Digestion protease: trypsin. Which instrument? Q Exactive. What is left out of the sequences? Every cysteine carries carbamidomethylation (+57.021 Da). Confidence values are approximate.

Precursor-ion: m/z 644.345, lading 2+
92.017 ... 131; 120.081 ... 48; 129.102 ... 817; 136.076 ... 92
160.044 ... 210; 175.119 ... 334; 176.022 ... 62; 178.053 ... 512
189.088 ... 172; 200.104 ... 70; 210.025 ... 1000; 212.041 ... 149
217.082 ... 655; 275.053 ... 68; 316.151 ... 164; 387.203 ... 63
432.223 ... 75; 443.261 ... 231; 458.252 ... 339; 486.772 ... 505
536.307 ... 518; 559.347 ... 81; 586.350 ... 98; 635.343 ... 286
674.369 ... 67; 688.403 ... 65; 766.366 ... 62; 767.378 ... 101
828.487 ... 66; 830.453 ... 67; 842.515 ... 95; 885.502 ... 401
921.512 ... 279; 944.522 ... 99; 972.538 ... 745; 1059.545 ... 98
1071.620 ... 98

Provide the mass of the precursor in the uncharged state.
Multiplying (m/z − 1.00728) by 2 gives a neutral mass of 1286.675 Da.

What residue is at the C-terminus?
It is arginine (R).

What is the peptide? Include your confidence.
SEVSGGGKKPWR 99%

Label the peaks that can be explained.
175.119: y1
189.088: a2
217.082: b2
316.151: b3
443.261: y8^2
458.252: y3
486.772: y9^2
536.307: y10^2
586.350: y4
635.343: precursor-H2O^2
828.487: y7
885.502: y8
972.538: y9
1071.620: y10

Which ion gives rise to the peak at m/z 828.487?
m/z 828.487 corresponds to y7, i.e. the last 7 residues (GGKKPWR), charge 1+.

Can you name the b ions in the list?
b2 and b3.